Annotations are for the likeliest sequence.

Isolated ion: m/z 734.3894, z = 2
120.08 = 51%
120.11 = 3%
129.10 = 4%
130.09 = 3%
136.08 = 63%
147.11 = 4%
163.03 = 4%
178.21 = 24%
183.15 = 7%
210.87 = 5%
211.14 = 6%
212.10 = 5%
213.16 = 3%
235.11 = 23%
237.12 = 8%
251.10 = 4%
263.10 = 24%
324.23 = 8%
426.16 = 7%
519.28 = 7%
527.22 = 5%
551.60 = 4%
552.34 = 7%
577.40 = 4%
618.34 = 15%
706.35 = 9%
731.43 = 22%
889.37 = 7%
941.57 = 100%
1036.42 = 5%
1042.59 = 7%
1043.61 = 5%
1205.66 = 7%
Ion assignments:
* 147.11 = y1 +K
* 519.28 = y5
* 618.34 = y6 +V
* 731.43 = y7 +L
* 941.57 = y9 +PI
* 1205.66 = y11 +YT
* 263.10 = b2 +FD
* 426.16 = b3 +Y
* 527.22 = b4 +T
* 129.10 = y1-H2O
* 130.09 = y1-NH3
* 235.11 = a2
* 183.15 = internal-PI-CO
* 211.14 = internal-PI
* 213.16 = internal-LV
* 324.23 = internal-PIL
* 120.08 = imm(F)
* 136.08 = imm(Y)
Sequences that fit:
  FDYTPILVEVGSK	99%
PTMs: none
Precursor mass error: -1.0 ppm
Share of listed intensity explained: 78%
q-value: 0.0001
Source protein: Uncharacterized protein LOC113496701 (LOC113496701, A0A7E5VTY8)
Location: 206-218
Organism: Trichoplusia ni
Order not shown by the fragments: F1-D2, P5-I6, E9-S12

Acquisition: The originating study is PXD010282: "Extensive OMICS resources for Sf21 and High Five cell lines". Organisms in this study: Spodoptera frugiperda and Trichoplusia ni. Recorded for this sample: strain: High Five; material: cells; extract: tryptic peptides, high pH reversed-phase prefractionated; method: MaxQuant Andromeda peak list, HCD FTMS. The sample was digested using trypsin. Note that fragments of known charge are reported as if singly charged.